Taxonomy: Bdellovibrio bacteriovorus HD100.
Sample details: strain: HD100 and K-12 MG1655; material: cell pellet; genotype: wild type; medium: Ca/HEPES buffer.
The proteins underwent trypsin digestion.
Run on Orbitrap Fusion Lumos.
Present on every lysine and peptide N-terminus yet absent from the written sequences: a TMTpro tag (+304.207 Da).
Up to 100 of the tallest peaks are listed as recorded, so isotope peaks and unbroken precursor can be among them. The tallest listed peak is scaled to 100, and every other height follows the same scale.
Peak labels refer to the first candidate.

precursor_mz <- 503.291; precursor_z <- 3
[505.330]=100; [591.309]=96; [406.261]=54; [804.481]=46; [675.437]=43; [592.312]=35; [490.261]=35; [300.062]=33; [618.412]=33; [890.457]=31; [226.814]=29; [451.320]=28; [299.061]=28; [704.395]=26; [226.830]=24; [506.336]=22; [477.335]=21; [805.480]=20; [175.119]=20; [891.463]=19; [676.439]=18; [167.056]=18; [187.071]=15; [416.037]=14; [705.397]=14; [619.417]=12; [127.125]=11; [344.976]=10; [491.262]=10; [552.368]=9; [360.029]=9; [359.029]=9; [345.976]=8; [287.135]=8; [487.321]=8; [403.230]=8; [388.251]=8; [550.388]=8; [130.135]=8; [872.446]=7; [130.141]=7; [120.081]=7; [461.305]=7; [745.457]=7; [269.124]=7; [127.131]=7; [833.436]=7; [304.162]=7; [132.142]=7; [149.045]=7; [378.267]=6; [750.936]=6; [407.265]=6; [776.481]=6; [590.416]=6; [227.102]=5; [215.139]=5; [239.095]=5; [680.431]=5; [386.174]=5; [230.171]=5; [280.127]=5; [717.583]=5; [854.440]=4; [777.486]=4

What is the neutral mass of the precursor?
1506.851 Da, found by subtracting 1.00728 from the m/z and multiplying the difference by 3.

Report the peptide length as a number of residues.
11 residues in total.

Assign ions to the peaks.
ion	m/z
b2	505.330
y5	591.309
b1	406.261
b5	804.481
b4	675.437
y5 13C	592.312
y4	490.261
b3	618.412
y8	890.457
y6	704.395
b2 13C	506.336
a2	477.335
b5 13C	805.480
y1	175.119
y8 13C	891.463
b4 13C	676.439
GE internal	187.071
y6 13C	705.397
b3 13C	619.417
tag reporter	127.125
y4 13C	491.262
y2-17	287.135
b2-18	487.321
y3	403.230
tag reporter	130.135
y8-18	872.446
tag reporter	130.141
tag reporter	127.131
y7	833.436
y2	304.162
tag reporter	132.142
a1	378.267
b1 13C	407.265
a5	776.481
a3	590.416
IT internal	215.139
a5 13C	777.486

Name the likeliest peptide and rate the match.
TVIGEITSVER
Match confidence: near certain

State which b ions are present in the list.
b1, b2, b3, b4 and b5.

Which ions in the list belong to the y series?
y1, y2, y3, y4, y5, y6, y7 and y8.